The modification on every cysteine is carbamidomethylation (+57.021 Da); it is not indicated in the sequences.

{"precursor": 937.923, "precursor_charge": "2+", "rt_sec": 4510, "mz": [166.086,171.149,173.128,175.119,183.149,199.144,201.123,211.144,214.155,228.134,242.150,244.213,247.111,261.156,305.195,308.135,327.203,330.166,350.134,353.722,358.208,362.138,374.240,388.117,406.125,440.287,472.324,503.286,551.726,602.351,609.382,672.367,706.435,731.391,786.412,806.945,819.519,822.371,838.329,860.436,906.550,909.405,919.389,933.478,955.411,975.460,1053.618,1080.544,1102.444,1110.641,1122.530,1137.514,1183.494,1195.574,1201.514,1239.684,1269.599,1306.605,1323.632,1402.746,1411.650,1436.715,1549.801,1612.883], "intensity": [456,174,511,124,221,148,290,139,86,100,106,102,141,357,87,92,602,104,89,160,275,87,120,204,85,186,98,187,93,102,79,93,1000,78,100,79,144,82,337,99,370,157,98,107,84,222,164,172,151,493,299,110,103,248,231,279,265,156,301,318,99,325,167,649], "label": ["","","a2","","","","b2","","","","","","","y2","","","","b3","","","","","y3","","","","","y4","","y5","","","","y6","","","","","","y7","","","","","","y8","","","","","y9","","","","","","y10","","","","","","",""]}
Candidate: SLEEM[Oxidation]FFDEEVEINK, 0.99
Formula: C82H123N17O31S | Calculated monoisotopic mass: 1873.8292 Da | Matched intensity: 20% | Cleavages seen: 11 of 14 | Protein: V-type proton ATPase subunit (EHI_106350, C4M399) | Species: Entamoeba histolytica
Probable second peptide in the scan: VVQLLQDFFNGKEPNK (2+), giving 199.144 [b2], 327.203 [b3], 358.208 [y3], 440.287 [b4], 672.367 [y6], 786.412 [y7], 933.478 [y8], 1080.544 [y9], 1195.574 [y10], 1323.632 [y11], 1436.715 [y12], 1549.801 [y13]

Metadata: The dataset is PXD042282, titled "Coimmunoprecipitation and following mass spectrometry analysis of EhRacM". Taxon: Entamoeba histolytica HM-1:IMSS. Experimental condition: strain: HM-1:IMSS; material: trophozoites; genotype: HA-EhRacM overexpression; treatment: DSP crosslinking; medium: BIS medium; extract: anti-HA co-immunoprecipitation eluate. Digestion enzyme: trypsin. Mass spectrometer: Orbitrap Fusion Lumos.